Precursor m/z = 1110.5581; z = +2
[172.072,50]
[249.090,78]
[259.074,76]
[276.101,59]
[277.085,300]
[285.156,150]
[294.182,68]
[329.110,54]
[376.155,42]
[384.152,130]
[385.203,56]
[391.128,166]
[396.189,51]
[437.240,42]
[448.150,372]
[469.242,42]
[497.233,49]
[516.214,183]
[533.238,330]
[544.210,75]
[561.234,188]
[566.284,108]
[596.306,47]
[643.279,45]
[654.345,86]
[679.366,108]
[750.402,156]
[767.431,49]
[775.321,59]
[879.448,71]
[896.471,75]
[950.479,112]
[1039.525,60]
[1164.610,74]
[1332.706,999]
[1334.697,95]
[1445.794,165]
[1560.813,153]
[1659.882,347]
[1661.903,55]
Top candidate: M[Oxidation]ENGIVDLPATLAEALEE[Methyl]FK
Assignment confidence: fairly high, 85%
Modifications: oxidation on M1 and methylation on E18
Monoisotopic mass: 2219.1032 Da
Mass error: -0.7 ppm
Share of listed intensity explained: 83%
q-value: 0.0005
Protein match: Glutamine synthetase (glnA, P12425)
Residues: 381-400
Organism: Bacillus subtilis
Neutral mass: 2219.102 Da
Order not fixed by the main ion series: M1-E2, P9-A10, T11-L12, F19-K20
Fragment annotation:
1332.706	y12
448.150	b4
1659.882	y15
533.238	a5
277.085	b2
561.234	b5
391.128	b3
1445.794	y13
750.402	y6
1560.813	y14
285.156	int. NGI
384.152	b4-CH4SO
950.479	y8
566.284	y4
679.366	y5
249.090	a2
259.074	b2-H2O
544.210	b5-NH3
1164.610	y10
879.448	y7
294.182	y2
775.321	b7
172.072	int. NG
497.233	b5-CH4SO
596.306	b6-CH4SO
643.279	b6-NH3
437.240	y3

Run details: The sample originates from Bacillus subtilis subsp. subtilis str. 168. The sample: strain: 168. Enzyme: trypsin. Measurements were performed with Q Exactive as the instrument.